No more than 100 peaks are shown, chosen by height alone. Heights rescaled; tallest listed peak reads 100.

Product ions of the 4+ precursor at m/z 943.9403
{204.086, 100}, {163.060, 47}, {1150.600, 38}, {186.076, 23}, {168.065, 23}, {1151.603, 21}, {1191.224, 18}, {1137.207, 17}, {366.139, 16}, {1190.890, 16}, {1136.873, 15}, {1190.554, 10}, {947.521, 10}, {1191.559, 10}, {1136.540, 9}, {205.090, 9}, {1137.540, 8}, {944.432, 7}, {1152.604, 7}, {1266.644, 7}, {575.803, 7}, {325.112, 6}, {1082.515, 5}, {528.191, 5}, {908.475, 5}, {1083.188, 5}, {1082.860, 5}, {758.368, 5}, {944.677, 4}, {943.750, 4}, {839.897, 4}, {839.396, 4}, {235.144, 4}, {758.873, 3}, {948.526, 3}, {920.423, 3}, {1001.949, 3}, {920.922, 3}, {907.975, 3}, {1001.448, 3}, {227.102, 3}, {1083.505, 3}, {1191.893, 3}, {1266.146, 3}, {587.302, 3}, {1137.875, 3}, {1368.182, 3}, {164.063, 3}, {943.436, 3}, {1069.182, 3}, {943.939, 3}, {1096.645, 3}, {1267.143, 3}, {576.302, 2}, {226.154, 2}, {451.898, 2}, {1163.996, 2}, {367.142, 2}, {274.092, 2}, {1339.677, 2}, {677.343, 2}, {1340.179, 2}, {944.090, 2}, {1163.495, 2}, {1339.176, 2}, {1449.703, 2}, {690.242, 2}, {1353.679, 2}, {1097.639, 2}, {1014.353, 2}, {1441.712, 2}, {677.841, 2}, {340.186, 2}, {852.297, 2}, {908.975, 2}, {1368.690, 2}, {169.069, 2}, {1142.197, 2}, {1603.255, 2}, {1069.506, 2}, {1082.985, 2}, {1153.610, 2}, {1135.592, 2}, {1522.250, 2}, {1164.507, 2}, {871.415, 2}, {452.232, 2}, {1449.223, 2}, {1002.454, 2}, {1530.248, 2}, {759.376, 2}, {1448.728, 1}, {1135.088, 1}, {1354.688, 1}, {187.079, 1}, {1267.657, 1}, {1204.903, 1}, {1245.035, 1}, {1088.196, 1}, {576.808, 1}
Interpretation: no reliable match
Measured neutral mass: 3771.732 Da

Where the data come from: Tissue samples come in paired C and N pieces from nine donors (G2–G10), possibly cancer and adjacent normal tissue. Plasma and RB samples were processed in triplicate with additional pretreatment variants (SMSC, RPR). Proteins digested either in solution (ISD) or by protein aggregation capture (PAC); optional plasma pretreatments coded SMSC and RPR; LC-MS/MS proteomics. The digest was prepared with trypsin. Ions fragmented via HCD.